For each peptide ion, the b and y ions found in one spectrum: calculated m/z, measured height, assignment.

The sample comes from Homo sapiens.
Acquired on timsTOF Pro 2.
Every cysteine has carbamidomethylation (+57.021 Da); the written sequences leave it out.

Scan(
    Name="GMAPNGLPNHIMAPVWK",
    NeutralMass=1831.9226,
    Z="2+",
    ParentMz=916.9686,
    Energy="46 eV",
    msms=[(333.192, 798, "y2"), (529.313, 846, "y4"), (641.308, 999, "b7"), (852.403, 715, "b9"), (1095.577, 708, "y9"), (1192.630, 146, "y10"), (1362.735, 645, "y12")]
)

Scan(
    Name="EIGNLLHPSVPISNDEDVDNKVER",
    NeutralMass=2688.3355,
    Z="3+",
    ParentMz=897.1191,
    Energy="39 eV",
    msms=[(243.134, 210, "b2"), (304.162, 266, "y2"), (323.188, 375, "y5^2"), (380.701, 262, "y6^2"), (403.230, 400, "y3"), (414.198, 285, "b4"), (430.235, 192, "y7^2"), (487.749, 317, "y8^2"), (527.282, 341, "b5"), (530.793, 301, "b10^2"), (531.325, 230, "y4"), (552.270, 287, "y9^2"), (579.319, 212, "b11^2"), (609.784, 848, "y10^2"), (640.366, 390, "b6"), (645.368, 521, "y5"), (666.805, 325, "y11^2"), (679.377, 244, "b13^2"), (710.321, 476, "y12^2"), (760.395, 708, "y6"), (766.863, 226, "y13^2"), (777.425, 999, "b7"), (793.912, 204, "b15^2"), (815.389, 498, "y14^2"), (858.434, 476, "b16^2"), (859.463, 151, "y7"), (864.924, 218, "y15^2"), (874.478, 93, "b8"), (908.440, 266, "y16^2"), (915.947, 151, "b17^2"), (956.966, 934, "y17^2"), (961.510, 163, "b9"), (965.481, 218, "b18^2"), (974.490, 462, "y8"), (1022.995, 149, "b19^2"), (1025.495, 464, "y18^2"), (1060.579, 533, "b10"), (1082.037, 357, "y19^2"), (1103.533, 323, "y9"), (1144.064, 18, "b21^2"), (1157.631, 97, "b11"), (1193.598, 190, "b22^2"), (1195.601, 184, "y21^2"), (1218.560, 307, "y10"), (1224.112, 260, "y22^2"), (1258.119, 218, "b23^2"), (1270.715, 87, "b12"), (1280.654, 44, "y23^2"), (1332.603, 157, "y11"), (1357.747, 18, "b13"), (1419.635, 260, "y12"), (1532.719, 115, "y13"), (1586.817, 204, "b15"), (1629.771, 71, "y14")]
)

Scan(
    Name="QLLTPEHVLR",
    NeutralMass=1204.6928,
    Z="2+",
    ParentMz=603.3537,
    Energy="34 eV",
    msms=[(242.150, 210, "b2"), (288.203, 356, "y2"), (355.234, 253, "b3"), (387.271, 410, "y3"), (456.282, 336, "b4"), (524.330, 363, "y4"), (653.373, 163, "y5"), (750.426, 999, "y6"), (851.473, 416, "y7"), (964.557, 210, "y8"), (1077.641, 203, "y9")]
)

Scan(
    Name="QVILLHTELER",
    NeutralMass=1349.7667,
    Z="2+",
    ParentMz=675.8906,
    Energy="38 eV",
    msms=[(341.218, 476, "b3"), (417.246, 716, "y3"), (454.302, 413, "b4"), (546.288, 432, "y4"), (647.336, 999, "y5"), (784.395, 428, "y6"), (897.479, 500, "y7"), (934.536, 298, "b8"), (1010.563, 500, "y8"), (1047.620, 264, "b9"), (1123.647, 514, "y9")]
)

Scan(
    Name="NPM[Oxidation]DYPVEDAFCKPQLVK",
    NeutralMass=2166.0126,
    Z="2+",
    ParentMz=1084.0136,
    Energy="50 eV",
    msms=[(474.165, 986, "b4"), (584.377, 789, "y5"), (637.229, 868, "b5"), (712.472, 815, "y6"), (872.502, 329, "y7"), (1019.571, 999, "y8"), (1077.419, 789, "b9"), (1090.608, 644, "y9"), (1530.798, 565, "y13")]
)

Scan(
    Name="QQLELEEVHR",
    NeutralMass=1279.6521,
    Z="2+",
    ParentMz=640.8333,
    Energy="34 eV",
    msms=[(411.246, 399, "y3"), (499.251, 486, "b4"), (540.289, 999, "y4"), (612.335, 250, "b5"), (669.331, 692, "y5"), (782.416, 478, "y6"), (911.458, 859, "y7"), (1024.542, 298, "y8"), (1152.601, 390, "y9")]
)

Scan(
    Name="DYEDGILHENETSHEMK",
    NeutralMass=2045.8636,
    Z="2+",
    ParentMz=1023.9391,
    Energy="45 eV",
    msms=[(407.196, 999, "y3"), (544.255, 815, "y4"), (580.189, 496, "b5"), (631.287, 392, "y5"), (693.273, 448, "b6"), (732.334, 576, "y6"), (975.420, 735, "y8"), (1072.458, 176, "b9"), (1241.521, 192, "y10")]
)

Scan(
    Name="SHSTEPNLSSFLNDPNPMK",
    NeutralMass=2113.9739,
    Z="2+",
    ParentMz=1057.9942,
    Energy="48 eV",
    msms=[(413.178, 49, "b4"), (489.249, 999, "y4"), (542.221, 933, "b5"), (586.302, 258, "y5"), (701.329, 516, "y6"), (815.372, 395, "y7"), (928.456, 324, "y8"), (1075.524, 313, "y9"), (1573.768, 263, "y14")]
)

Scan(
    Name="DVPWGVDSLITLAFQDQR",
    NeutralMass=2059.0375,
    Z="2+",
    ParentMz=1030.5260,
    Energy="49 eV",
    msms=[(303.178, 242, "y2"), (418.204, 222, "y3"), (546.263, 195, "y4"), (555.256, 541, "b5"), (654.325, 184, "b6"), (693.331, 292, "y5"), (764.369, 999, "y6"), (769.352, 113, "b7"), (856.384, 79, "b8"), (877.453, 159, "y7"), (969.468, 152, "b9"), (978.500, 317, "y8"), (1082.552, 193, "b10"), (1091.584, 369, "y9"), (1204.668, 326, "y10"), (1291.700, 102, "y11"), (1367.721, 342, "b13"), (1406.727, 27, "y12"), (1505.796, 161, "y13"), (1562.817, 104, "y14")]
)

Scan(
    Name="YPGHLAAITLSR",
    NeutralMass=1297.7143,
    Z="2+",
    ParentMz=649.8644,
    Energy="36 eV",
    msms=[(375.235, 999, "y3"), (476.283, 770, "y4"), (568.288, 509, "b5"), (589.367, 566, "y5"), (660.404, 535, "y6"), (731.441, 732, "y7"), (844.525, 649, "y8"), (981.584, 891, "y9"), (1038.605, 592, "y10")]
)